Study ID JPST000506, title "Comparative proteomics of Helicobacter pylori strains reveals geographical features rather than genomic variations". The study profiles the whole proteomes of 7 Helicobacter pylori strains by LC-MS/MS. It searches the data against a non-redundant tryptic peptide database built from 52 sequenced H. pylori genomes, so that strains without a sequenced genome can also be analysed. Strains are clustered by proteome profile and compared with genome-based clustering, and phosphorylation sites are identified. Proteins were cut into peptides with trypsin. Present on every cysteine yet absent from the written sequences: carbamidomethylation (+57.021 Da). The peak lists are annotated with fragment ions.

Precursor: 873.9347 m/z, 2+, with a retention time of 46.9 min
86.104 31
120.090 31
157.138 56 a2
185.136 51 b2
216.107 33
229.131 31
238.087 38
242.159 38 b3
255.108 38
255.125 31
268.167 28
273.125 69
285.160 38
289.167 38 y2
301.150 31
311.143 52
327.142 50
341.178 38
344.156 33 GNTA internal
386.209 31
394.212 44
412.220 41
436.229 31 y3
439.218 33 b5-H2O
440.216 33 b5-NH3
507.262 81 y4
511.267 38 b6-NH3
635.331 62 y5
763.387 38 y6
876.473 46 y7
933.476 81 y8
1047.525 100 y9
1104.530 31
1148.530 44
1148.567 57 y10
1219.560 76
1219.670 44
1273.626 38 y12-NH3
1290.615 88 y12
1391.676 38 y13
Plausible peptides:
1) ALGNTAATNGLQQAFNR - 0.99
PTMs: none | Observed mass: 1745.855 Da | Order not fixed by the main ion series: A1-L2, N16-R17